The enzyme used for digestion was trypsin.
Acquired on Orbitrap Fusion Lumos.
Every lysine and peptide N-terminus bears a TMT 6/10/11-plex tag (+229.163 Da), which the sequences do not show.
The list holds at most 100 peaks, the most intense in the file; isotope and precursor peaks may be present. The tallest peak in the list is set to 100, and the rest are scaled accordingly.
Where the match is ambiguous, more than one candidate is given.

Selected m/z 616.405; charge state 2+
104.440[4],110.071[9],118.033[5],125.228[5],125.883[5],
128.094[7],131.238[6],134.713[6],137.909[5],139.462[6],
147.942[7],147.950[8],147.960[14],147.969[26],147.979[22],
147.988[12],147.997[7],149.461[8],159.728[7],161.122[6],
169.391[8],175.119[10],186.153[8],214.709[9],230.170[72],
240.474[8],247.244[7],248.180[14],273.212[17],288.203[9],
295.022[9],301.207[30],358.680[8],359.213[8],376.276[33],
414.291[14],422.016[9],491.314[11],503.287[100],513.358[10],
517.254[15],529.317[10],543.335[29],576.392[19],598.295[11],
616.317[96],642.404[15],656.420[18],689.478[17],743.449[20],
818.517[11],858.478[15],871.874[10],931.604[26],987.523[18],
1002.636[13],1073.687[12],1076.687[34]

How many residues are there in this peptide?
Length: 7 residues.

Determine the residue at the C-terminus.
That is lysine (K).

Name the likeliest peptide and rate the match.
1. AIELSLK, probability 98%

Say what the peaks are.
y1 +K 376.276
y3 +SL 576.392
y4 +L 689.478
y5 +E 818.517
y6 +I 931.604
b1 +A 301.207
b2 +I 414.291
b3 +E 543.335
b4 +L 656.420
b5 +S 743.449
a1 273.212
cleaved tag 230.170

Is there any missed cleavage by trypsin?
No missed cleavages.